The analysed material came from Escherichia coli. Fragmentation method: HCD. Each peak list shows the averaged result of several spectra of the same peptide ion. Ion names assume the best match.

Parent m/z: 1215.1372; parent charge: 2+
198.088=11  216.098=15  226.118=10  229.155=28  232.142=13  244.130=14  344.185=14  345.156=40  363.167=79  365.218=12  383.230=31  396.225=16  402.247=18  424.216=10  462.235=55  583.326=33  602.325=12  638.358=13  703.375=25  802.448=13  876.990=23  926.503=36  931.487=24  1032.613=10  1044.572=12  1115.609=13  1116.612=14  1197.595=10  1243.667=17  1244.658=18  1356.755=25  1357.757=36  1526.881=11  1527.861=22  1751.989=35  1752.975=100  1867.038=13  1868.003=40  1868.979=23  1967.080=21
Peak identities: 232.14 y2 +GR; 402.25 y4 +GI; 602.33 y6 +AE; 703.38 y7 +T; 802.45 y8 +V; 931.49 y9 +E; 1044.57 y10 +I; 1115.61 y11 +A; 1243.67 y12 +Q; 1356.76 y13 +I; 1751.99 y17; 396.23 PQGI internal; 1116.61 y11 iso1; 1244.66 y12 iso1; 1357.76 y13 iso1
Sequence: ATF[Nitro]VVDPQGIIQAIEVTAEGIGR
Probability: 0.99
Elemental formula: C106H173N29O36 | Matched intensity: 30% | Bond coverage: 11 of 22 | Taxon: Escherichia coli